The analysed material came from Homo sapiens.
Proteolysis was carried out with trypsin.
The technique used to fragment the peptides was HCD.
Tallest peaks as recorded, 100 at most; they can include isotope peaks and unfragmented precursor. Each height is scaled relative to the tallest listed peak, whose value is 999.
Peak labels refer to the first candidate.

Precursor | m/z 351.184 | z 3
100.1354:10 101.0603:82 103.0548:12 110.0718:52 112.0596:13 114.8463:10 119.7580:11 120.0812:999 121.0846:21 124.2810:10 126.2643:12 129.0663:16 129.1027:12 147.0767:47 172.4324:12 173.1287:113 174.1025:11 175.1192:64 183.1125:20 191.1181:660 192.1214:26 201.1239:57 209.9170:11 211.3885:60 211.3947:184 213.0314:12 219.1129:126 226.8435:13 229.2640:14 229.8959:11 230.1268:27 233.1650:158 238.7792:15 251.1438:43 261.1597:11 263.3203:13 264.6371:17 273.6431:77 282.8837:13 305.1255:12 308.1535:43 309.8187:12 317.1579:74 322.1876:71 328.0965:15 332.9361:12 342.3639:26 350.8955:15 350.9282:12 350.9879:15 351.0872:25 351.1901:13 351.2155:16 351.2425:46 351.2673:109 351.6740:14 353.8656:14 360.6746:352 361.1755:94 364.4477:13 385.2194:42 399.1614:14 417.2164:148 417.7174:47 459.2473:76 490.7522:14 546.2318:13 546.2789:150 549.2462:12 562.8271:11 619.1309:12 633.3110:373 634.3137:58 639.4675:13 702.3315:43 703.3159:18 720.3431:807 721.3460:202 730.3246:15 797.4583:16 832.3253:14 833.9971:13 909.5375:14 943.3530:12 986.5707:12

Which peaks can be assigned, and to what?
175.1192 -> y1 +R, 322.1876 -> y2 +F, 459.2473 -> y3 +H, 230.1268 -> y3²⁺, 546.2789 -> y4 +S, 273.6431 -> y4²⁺, 633.3110 -> y5 +S, 317.1579 -> y5²⁺, 720.3431 -> y6 +S, 360.6746 -> y6²⁺, 417.2164 -> y7²⁺ +I, 490.7522 -> y8²⁺ +F, 219.1129 -> b2 +AF, 264.6371 -> y4-H2O²⁺, 308.1535 -> y5-H2O²⁺, 702.3315 -> y6-H2O, 703.3159 -> y6-NH3, 191.1181 -> a2, 173.1287 -> internal-IS-CO, 183.1125 -> internal-IS-H2O, 201.1239 -> internal-IS, 233.1650 -> internal-FI-CO, 261.1597 -> internal-FI, 399.1614 -> internal-SSSH, 110.0718 -> H immonium, 120.0812 -> F immonium, 121.0846 -> F immonium isotope, 192.1214 -> a2 isotope, 361.1755 -> y6²⁺ isotope, 417.7174 -> y7²⁺ isotope, 634.3137 -> y5 isotope, 721.3460 -> y6 isotope

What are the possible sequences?
AFISSSHFR - 0.99